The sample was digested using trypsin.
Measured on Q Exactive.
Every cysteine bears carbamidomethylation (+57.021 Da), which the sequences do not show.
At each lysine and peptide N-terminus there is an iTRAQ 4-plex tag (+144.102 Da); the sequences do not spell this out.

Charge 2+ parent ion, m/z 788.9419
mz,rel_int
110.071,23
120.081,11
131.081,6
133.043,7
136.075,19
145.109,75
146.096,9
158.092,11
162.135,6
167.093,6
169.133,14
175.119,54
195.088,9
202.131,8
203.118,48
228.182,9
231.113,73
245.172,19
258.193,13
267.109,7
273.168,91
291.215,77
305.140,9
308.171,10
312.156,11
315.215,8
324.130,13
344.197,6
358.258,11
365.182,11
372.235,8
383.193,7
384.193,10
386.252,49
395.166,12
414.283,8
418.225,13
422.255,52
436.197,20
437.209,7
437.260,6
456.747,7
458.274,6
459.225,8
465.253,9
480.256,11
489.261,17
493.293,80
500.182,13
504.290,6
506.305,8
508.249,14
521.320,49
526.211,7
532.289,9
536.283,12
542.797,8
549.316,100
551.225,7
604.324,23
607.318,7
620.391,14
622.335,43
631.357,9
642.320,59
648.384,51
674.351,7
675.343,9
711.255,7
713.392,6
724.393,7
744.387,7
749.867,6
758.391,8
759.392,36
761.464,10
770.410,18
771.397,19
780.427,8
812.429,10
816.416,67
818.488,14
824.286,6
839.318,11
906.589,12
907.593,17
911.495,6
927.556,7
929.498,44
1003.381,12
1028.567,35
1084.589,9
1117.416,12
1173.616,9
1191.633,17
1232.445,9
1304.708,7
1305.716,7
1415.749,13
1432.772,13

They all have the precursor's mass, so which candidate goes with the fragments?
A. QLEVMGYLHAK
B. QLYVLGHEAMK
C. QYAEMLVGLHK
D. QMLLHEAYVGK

B, that is, QLYVLGHEAMK.

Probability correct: 99%
Annotation:
110.07  imm H
136.08  imm Y
145.11  cleaved tag
167.09  internal-GH-CO
195.09  internal-GH
245.17  a(1)
267.11  internal-HE
273.17  b(1)
291.22  y(1)
308.17  internal-LGH
324.13  internal-GHE
358.26  a(2)
386.25  b(2)
395.17  internal-GHEA
422.26  y(2)
465.25  y(7)++
493.29  y(3)
521.32  a(3)
532.29  b(3)-NH3
542.80  b(8)++
549.32  b(3)
604.32  y(4)-H2O
620.39  a(4)
622.34  y(4)
631.36  b(4)-NH3
648.38  b(4)
759.39  y(5)
761.46  b(5)
780.43  parent-NH3++
816.42  y(6)
818.49  b(6)
911.50  y(7)-H2O
929.50  y(7)
1028.57  y(8)
1084.59  b(8)
1173.62  y(9)-H2O
1191.63  y(9)
1304.71  y(10)
1305.72  y(10) M+1